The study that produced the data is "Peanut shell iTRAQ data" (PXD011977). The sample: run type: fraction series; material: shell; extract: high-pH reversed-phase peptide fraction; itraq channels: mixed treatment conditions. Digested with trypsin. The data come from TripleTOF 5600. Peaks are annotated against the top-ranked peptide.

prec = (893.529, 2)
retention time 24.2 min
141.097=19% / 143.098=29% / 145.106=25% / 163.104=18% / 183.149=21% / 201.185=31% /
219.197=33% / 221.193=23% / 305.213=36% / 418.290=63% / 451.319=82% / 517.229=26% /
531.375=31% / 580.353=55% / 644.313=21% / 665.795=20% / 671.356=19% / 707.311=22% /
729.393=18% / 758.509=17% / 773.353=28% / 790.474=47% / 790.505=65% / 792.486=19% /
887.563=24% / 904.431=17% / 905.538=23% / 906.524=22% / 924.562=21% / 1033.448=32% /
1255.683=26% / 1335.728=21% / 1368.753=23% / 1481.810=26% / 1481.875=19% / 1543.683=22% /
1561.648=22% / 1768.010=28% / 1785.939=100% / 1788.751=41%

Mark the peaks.
451.319 y1 | 729.393 y3 | 1255.683 y8 | 1368.753 y9 | 418.290 b1 | 531.375 b2 | 758.509 b4 | 887.563 b5 | 1335.728 b9 | 305.213 tag ion

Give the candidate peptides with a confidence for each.
[iTRAQ8plex]-ILVQEGIYDK[iTRAQ8plex] (0.99)